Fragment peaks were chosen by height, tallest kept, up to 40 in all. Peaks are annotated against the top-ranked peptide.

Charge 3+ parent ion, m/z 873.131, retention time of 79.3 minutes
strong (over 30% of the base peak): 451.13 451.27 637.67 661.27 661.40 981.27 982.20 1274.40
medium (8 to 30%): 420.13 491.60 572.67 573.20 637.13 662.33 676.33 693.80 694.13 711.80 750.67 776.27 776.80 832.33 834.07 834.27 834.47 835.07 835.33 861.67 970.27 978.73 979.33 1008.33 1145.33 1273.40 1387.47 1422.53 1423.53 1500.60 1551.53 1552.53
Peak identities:
ion	m/z
y3	661.27
y1	451.13
b6	1008.33
b10^2	776.27
b9^2	711.80
b14^2	978.73
b10+i	1552.53
y5	832.33
b9+i	1423.53
b9	1422.53
b10	1551.53
b14-NH3^2 or b14-H2O^2	970.27
Best candidate: [TMTpro]-AAIDWFDGK[Glutaryl]EFSGNPIK[TMTpro] - about even

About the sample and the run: Organism(s): Homo sapiens. Sample details: material: pluripotent stem cell chromatin; extract: anti-PCGF3+5 chromatin immunoprecipitation (RIME). The peptides come from proteins digested with trypsin. Instrument: Orbitrap Fusion Lumos (fragmentation by CID). Fragments were measured at unit resolution, so match them within 0.5 m/z.